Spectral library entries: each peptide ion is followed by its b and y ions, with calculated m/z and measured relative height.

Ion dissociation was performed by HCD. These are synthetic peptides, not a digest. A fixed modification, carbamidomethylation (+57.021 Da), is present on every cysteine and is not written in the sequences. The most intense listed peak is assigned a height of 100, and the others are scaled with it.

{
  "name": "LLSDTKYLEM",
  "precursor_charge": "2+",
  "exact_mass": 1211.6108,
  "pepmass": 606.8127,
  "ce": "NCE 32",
  "mz": [150.0583,227.1754,279.1009,314.2074,555.2483,658.3770,683.3433,784.3909,821.4404,899.4179,934.5244,986.4500,1063.5670,1099.5339],
  "rel_int": [55,76,11,9,10,10,21,35,17,10,7,100,7,11],
  "ion": ["y1","b2","y2","b3","y4","b6","y5","y6","b7","y7","b8","y8","b9","y9"]
}

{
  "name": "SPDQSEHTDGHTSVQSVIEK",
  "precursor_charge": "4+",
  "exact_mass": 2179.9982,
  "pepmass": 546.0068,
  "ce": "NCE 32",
  "mz": [147.1128,185.0921,244.6576,276.1554,300.1190,352.2029,389.2395,391.1592,397.8269,401.7371,428.1776,431.5095,441.6830,460.5201,488.3079,493.5429,495.7769,513.2584,527.7072,536.2291,564.3064,565.2398,575.3399,585.2832,592.8171,596.2367,627.9694,644.2522,646.7606,650.3306,666.3117,690.2766,698.6627,700.8544,703.3985,739.8107,769.3839,802.4669,803.8400,833.9052,847.3561,877.4212,889.4989,896.8903,941.4505,990.5466,997.3857,998.9640,1054.4072],
  "rel_int": [63,67,3,64,20,8,61,12,17,10,16,35,3,11,18,4,6,11,3,18,4,8,92,19,21,21,12,9,19,13,100,14,54,27,97,9,23,52,24,4,16,21,55,5,2,25,4,3,4],
  "ion": ["y1","b2","y4++","y2","b3","y6++","y3","b7++","b11+++","y7++","b4","b12+++","b8++","b13+++","y4","b14+++","y9++","y14+++","b10++","b15+++","y10++","b16+++","y5","y16+++","y11++","b11++","y17+++","b6","b12++","y12++","y18+++","b13++","y19+++","y13++","y6","b14++","y14++","y7","b15++","y15++","b16++","y16++","y8","b17++","y17++","y9","b9","y18++","b10"]
}

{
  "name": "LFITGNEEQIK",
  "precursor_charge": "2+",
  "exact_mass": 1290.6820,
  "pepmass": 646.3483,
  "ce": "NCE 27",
  "mz": [147.1128,260.1969,261.1598,374.2438,388.2554,459.7300,475.2915,516.2720,517.2980,589.8062,646.3406,760.3835,817.4050,918.4527,1031.5367,1178.6052],
  "rel_int": [6,4,100,12,3,4,8,20,4,5,13,6,38,72,48,4],
  "ion": ["y1","y2","b2","b3","y3","y8++","b4","y9++","y4","y10++","y5","y6","y7","y8","y9","y10"]
}

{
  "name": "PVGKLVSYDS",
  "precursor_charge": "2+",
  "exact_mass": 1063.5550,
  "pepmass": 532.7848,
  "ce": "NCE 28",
  "mz": [106.0499,197.1284,221.0768,382.2449,384.1401,422.7500,471.1722,480.2635,594.3973,681.4294,844.4927,868.4411,959.5197,967.5095],
  "rel_int": [9,39,23,8,9,7,11,100,26,8,17,67,8,26],
  "ion": ["y1","b2","y2","b4","y3","b8++","y4","b9++","b6","b7","b8","y8","b9","y9"]
}

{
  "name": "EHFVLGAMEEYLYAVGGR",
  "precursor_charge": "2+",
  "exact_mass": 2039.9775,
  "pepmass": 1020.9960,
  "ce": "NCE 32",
  "mz": [175.1190,267.1088,289.1619,388.2303,414.1772,459.2674,513.2456,622.3307,626.3297,683.3511,754.3882,898.4781,1027.5208,1156.5634,1287.6038,1358.6409,1415.6624,1528.7465,1627.8148,1774.8833],
  "rel_int": [13,71,10,9,100,8,32,10,8,6,8,13,11,12,20,14,62,49,15,19],
  "ion": ["y1","b2","y3","y4","b3","y5","b4","y6","b5","b6","b7","y8","y9","y10","y11","y12","y13","y14","y15","y16"]
}